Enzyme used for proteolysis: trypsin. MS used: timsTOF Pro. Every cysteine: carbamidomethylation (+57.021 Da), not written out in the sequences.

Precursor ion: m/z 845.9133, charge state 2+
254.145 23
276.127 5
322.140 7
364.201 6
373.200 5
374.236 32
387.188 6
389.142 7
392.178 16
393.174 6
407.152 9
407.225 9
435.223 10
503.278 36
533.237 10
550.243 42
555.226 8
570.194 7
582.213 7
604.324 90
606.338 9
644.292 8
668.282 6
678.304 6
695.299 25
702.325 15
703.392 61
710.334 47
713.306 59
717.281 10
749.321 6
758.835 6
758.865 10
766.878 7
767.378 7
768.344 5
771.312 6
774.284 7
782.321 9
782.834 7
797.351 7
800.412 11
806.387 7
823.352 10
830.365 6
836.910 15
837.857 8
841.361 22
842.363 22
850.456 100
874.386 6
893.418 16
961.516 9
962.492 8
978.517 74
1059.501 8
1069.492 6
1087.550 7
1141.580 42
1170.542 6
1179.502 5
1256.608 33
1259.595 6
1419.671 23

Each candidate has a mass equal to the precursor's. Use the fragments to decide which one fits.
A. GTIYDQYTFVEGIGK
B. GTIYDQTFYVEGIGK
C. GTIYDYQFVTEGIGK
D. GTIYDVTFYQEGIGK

Best fit: C
Matching the b and y ions to the spectrum gives 12 for A, 10 for B, 15 for C and 9 for D.

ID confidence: 99%
Matched peaks:
254.15 b3-H2O
374.24 y4
392.18 internal IYD
407.15 internal DYQ
407.23 a4
435.22 b4
503.28 y5
550.24 b5
604.32 y6
695.30 b6-H2O
703.39 y7
710.33 y12++
713.31 b6
766.88 y13++
767.38 y13++ isotope
823.35 b7-H2O
836.91 precursor-H2O++
841.36 b7
842.36 b7 isotope
850.46 y8
978.52 y9
1069.49 b9-H2O
1141.58 y10
1170.54 b10-H2O
1256.61 y11
1419.67 y12